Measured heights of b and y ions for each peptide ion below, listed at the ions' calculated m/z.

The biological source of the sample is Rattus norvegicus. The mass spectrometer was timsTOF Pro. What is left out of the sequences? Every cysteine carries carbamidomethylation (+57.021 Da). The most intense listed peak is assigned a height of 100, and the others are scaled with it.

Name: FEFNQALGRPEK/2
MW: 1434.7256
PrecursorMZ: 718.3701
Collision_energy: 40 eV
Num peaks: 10
373.208 88 y3
586.331 88 y5
666.288 57 b5
699.415 81 y6
770.452 100 y7
898.510 54 y8
1012.553 68 y9
1063.532 10 b9
1159.622 27 y10
1289.627 35 b11

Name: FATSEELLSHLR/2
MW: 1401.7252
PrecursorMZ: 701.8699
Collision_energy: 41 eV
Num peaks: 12
288.203 52 y2
407.193 100 b4
425.262 66 y3
512.294 99 y4
625.378 93 y5
738.462 62 y6
778.362 53 b7
867.505 64 y7
996.547 65 y8
1083.579 40 y9
1184.627 60 y10
1255.664 44 y11

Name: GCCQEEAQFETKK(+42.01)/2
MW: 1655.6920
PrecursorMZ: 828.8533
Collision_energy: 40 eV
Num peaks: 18
218.059 80 b2
317.218 73 y2
378.090 79 b3
418.266 68 y3
506.149 8 b4
547.309 21 y4
635.191 79 b5
694.377 100 y5
764.234 76 b6
822.436 96 y6
835.271 45 b7
893.473 95 y7
963.329 86 b8
1022.515 49 y8
1110.398 44 b9
1151.558 33 y9
1279.616 56 y10
1439.647 38 y11

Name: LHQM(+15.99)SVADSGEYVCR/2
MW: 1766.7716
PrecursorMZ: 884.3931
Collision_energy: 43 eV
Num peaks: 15
251.150 41 b2
379.209 63 b3
434.218 48 y3
526.244 93 b4
597.281 41 y4
712.345 71 b6
783.345 48 y6
783.382 52 b7
870.377 61 y7
898.409 69 b8
985.404 63 y8
1056.442 42 y9
1155.510 100 y10
1242.542 10 y11
1389.577 80 y12

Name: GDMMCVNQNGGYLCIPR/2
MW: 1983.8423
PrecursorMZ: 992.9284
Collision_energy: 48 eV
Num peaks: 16
272.172 52 y2
304.096 29 b3
385.256 45 y3
435.137 32 b4
545.286 100 y4
595.167 64 b5
658.370 58 y5
694.236 50 b6
808.279 8 b7
878.455 42 y7
935.477 77 y8
1049.520 43 y9
1107.402 32 b10
1164.423 54 b11
1177.578 32 y10
1291.621 35 y11

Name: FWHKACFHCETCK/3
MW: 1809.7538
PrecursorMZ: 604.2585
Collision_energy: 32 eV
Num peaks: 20
334.155 56 b2
408.191 31 y3
417.665 65 y6++
471.214 27 b3
557.756 42 b8++
571.215 53 y8++
606.733 41 y9++
670.346 16 b5
670.781 55 y10++
697.264 38 y5
739.310 100 y11++
752.816 19 b11++
830.377 18 b6
832.350 18 y12++
832.831 30 b12++
834.323 19 y6
977.445 17 b7
981.392 9 y7
1212.459 18 y9
1340.554 26 y10

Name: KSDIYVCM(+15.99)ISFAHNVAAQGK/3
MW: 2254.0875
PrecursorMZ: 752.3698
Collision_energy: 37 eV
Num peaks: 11
403.230 90 y4
573.336 93 y6
687.378 100 y7
824.437 45 y8
841.887 73 b14++
1013.443 24 b8
1020.487 35 y18++
1026.488 74 b18++
1126.527 62 b9
1129.575 69 y11
1389.694 31 y13

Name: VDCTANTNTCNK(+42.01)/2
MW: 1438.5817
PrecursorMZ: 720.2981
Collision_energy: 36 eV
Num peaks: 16
189.123 75 y1
303.166 72 y2
375.133 100 b3
463.197 91 y3
476.181 59 b4
547.218 66 b5
564.245 97 y4
661.261 71 b6
678.288 64 y5
762.309 95 b7
779.335 72 y6
876.352 80 b8
893.378 30 y7
964.415 82 y8
977.399 93 b9
1137.430 53 b10

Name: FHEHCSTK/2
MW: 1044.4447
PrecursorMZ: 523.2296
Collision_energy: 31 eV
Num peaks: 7
285.135 80 b2
335.193 94 y3
414.177 100 b3
495.223 57 y4
632.282 28 y5
711.267 47 b5
761.325 58 y6

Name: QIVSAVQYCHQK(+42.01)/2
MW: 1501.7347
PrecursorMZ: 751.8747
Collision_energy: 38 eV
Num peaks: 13
242.150 86 b2
428.250 92 b4
454.241 62 y3
499.287 68 b5
598.356 33 b6
614.271 89 y4
777.335 63 y5
905.393 61 y6
1004.462 71 y7
1075.499 61 y8
1162.531 64 y9
1261.599 100 y10
1374.683 40 y11

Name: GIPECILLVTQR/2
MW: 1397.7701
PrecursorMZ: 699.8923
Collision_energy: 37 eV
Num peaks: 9
404.225 100 y3
503.294 73 y4
616.378 93 y5
670.323 59 b6
729.462 63 y6
842.546 28 y7
896.491 58 b8
1002.576 98 y8
1131.619 87 y9

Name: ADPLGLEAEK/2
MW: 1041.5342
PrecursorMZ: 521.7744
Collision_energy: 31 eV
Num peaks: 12
276.155 26 y2
284.124 20 b3
397.208 16 b4
454.230 46 b5
476.235 27 y4
589.319 31 y5
646.341 100 y6
759.425 54 y7
767.393 12 b8
856.477 52 y8
896.436 15 b9
971.504 16 y9